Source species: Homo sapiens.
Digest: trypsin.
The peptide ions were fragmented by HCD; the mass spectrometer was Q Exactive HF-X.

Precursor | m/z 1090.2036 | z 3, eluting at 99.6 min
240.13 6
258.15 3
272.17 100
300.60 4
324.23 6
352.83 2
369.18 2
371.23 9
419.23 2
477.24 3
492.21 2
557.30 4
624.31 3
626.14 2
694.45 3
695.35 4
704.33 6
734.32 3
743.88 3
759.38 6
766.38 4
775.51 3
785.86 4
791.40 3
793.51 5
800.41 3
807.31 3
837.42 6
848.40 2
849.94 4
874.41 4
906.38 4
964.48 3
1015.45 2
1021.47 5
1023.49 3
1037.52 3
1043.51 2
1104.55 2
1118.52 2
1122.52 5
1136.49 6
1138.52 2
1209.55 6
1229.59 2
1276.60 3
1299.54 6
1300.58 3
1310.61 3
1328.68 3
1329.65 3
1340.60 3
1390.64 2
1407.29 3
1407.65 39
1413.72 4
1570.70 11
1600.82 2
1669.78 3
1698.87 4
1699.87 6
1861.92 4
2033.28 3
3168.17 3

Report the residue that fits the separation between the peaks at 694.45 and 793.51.
gap=99.06; residue=valine (V); residue mass=99.07

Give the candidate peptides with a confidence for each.
1) EKIPIIVGDYGPMWVYPTSTFDCVVADPR (confident)

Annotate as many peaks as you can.
ion	m/z
y2	272.17
y5	557.30
y7	759.38
y8	874.41
y9	1021.47
y10	1122.52
y11	1209.55
y12	1310.61
y13	1407.65
y13^2	704.33
y14	1570.70
y14^2	785.86
y15	1669.78
b2	258.15
b3	371.23
b6	694.45
b7	793.51
b13	1413.72
b14^2	800.41
b15	1698.87
b15^2	849.94
b16	1861.92
y3-H2O	369.18
y13-NH3	1390.64
b2-H2O	240.13
b7-H2O	775.51
b14-H2O^2	791.40
internal IPI	324.23
b15 M+1	1699.87

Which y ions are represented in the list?
y2, y5, y7, y8, y9, y10, y11, y12, y13, y14 and y15.